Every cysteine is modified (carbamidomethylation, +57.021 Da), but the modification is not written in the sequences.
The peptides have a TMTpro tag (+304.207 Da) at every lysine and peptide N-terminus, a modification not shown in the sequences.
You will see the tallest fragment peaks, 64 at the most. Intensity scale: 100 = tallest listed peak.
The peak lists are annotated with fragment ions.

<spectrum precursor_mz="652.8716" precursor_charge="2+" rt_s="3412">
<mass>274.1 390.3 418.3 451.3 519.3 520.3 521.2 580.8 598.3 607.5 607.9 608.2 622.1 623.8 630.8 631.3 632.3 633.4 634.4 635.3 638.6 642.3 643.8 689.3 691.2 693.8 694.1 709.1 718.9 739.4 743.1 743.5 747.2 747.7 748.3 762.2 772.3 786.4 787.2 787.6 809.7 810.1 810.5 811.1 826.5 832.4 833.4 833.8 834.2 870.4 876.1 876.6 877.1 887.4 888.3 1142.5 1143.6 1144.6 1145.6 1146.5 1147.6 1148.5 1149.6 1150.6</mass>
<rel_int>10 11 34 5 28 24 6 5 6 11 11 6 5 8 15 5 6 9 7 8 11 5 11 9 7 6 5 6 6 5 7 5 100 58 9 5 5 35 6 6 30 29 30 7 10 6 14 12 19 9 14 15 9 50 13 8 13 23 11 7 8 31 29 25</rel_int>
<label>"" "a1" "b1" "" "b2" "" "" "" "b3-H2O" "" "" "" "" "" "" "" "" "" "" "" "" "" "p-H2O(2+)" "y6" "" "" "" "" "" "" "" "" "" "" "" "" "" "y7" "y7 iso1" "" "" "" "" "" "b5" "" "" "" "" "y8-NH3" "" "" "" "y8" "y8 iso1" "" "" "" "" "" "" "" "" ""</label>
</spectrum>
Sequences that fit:
1) ITPPISCGR, 0.98
Modified residues: only the fixed ones | Calculated monoisotopic mass: 1303.7243 Da | Explained intensity: 23% | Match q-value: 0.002 | Stretches of unproven order: P4-I5, S6-R9

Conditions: The biological source of the sample is Macaca mulatta. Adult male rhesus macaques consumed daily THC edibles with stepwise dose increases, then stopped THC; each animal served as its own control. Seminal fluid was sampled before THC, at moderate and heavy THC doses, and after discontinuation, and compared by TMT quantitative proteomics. The sample: run type: fraction series; material: seminal fluid; mixed conditions: pre-THC, moderate THC, heavy THC and post-discontinuation samples plus pooled reference. Digestion enzyme: trypsin. MS/MS acquired on Orbitrap Fusion. Fragments were measured at unit resolution, so match them within 0.5 m/z.